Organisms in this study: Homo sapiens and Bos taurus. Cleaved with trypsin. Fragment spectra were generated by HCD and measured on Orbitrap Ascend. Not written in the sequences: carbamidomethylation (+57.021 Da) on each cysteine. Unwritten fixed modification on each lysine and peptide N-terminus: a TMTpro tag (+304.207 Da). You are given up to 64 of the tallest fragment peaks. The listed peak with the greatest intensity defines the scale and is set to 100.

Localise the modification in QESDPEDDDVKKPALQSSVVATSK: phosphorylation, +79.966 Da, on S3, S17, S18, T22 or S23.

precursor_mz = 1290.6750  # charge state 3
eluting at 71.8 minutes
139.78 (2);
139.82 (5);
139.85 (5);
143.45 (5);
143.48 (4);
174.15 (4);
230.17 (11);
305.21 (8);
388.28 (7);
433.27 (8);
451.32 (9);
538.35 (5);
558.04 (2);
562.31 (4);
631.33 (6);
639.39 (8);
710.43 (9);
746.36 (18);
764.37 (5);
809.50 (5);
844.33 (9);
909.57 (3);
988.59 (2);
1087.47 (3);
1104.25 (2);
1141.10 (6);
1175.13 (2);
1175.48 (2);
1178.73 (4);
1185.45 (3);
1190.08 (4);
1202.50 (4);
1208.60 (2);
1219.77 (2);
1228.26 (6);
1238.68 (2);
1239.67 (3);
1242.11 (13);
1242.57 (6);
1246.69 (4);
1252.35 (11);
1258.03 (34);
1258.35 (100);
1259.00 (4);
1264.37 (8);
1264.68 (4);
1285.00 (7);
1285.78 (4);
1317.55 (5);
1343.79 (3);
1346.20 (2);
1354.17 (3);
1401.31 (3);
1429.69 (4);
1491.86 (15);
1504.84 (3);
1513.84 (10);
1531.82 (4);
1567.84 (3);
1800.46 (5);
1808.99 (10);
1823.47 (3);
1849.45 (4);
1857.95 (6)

Modified at S3: QES[+79.9663]DPEDDDVKKPALQSSVVATSK. There is a fit between b4 at 844.33, y12 at 1491.86 and y20^2 at 1513.84 and S3, and none between b4 at 844.33, y12 at 1491.86 and y20^2 at 1513.84 and S17. The fragment evidence, b4 at 844.33, y12 at 1491.86 and y20^2 at 1513.84, agrees with S3 but not with S18. Checked against y4 at 710.43, y12 at 1491.86 and y20^2 at 1513.84: S3 fits, no fit for T22.

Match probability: 99%
Peak annotations: 1258.35 is p-H3PO4^3 iso1; 1258.03 is p-H3PO4^3; 746.36 is b4-H3PO4; 1491.86 is y12; 1513.84 is y20^2; 710.43 is y4; 844.33 is b4; 451.32 is y1; 305.21 is intact tag; 433.27 is b1; 639.39 is y3; 1285.00 is p-NH3^3; 1228.26 is y15^2; 1141.10 is b12-H3PO4^2; 631.33 is b3-H3PO4; 809.50 is y5; 538.35 is y2; 1178.73 is y14^2; 1190.08 is b12^2; 1285.78 is y16^2; 1531.82 is b20-H3PO4^2; 562.31 is b2; 1202.50 is b8-H3PO4; 1087.47 is b7-H3PO4; 1504.84 is y20-H2O^2; 1185.45 is b7